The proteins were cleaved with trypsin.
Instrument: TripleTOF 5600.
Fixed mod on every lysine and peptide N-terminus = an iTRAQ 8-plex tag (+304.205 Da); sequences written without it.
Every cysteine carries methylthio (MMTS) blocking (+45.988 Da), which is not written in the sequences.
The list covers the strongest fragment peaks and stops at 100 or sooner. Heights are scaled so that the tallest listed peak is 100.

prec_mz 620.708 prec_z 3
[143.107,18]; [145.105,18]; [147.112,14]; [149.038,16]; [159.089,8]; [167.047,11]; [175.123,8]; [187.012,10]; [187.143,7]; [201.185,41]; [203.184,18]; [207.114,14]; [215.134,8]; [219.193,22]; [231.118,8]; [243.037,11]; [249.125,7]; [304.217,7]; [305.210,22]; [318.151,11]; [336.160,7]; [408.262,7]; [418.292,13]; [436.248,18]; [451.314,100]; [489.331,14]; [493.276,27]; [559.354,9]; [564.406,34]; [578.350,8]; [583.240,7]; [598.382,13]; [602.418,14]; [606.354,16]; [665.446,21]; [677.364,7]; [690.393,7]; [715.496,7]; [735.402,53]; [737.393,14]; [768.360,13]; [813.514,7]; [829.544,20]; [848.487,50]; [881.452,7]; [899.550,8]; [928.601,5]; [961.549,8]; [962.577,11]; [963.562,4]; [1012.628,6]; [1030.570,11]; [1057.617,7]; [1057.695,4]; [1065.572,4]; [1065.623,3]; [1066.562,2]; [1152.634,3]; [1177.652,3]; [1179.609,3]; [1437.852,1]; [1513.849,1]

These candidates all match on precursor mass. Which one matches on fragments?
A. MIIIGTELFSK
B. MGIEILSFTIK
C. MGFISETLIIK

B: MGIEILSFTIK.

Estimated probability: 0.99
Fragment assignments:
  451.314 y1 +K
  564.406 y2 +I
  665.446 y3 +T
  899.550 y5 +SF
  1012.628 y6 +L
  436.248 b1 +M
  493.276 b2 +G
  606.354 b3 +I
  735.402 b4 +E
  848.487 b5 +I
  1030.570 b7-H2O
  1177.652 b8-H2O
  408.262 a1
  305.210 tag ion